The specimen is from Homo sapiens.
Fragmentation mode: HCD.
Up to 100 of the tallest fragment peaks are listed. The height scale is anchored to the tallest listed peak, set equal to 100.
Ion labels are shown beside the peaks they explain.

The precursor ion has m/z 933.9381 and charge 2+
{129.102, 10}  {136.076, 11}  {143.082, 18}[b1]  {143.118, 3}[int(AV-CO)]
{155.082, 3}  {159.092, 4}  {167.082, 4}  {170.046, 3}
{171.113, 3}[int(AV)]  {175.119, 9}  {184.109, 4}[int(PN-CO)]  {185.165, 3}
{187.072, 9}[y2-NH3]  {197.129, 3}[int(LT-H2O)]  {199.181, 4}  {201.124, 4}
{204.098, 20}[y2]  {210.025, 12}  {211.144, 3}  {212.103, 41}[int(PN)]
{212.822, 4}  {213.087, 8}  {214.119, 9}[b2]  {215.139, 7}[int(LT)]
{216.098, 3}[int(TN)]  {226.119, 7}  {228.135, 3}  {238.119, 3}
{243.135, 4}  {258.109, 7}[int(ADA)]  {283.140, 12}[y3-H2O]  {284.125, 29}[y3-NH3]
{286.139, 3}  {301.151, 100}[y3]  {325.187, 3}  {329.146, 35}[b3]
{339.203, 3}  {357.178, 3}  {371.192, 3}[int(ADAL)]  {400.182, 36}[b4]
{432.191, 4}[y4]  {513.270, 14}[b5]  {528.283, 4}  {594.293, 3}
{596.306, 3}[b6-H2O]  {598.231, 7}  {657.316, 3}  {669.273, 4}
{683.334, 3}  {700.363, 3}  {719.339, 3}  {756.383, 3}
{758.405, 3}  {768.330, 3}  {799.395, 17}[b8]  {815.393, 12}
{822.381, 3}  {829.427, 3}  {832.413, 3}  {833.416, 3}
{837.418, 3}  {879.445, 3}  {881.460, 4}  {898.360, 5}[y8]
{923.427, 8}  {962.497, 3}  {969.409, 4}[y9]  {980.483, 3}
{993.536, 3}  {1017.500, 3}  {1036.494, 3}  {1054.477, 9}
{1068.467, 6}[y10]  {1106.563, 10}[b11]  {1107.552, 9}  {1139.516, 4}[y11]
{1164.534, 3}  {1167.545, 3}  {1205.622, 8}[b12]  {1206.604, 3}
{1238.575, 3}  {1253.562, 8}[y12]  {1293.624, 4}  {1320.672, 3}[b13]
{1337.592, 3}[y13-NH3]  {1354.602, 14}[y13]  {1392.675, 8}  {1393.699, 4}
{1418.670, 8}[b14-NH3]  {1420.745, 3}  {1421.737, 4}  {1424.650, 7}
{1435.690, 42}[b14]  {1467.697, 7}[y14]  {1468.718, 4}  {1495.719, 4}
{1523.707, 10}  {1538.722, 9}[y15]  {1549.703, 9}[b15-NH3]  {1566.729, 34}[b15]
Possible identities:
#1 (carb)-VADALTNAVAHVDDMPNA	near certain
Error: +2.1 ppm | Matched intensity: 66% | Protein's organism: Homo sapiens | Measured neutral mass: 1865.862 Da | Order taken from the database: N17-A18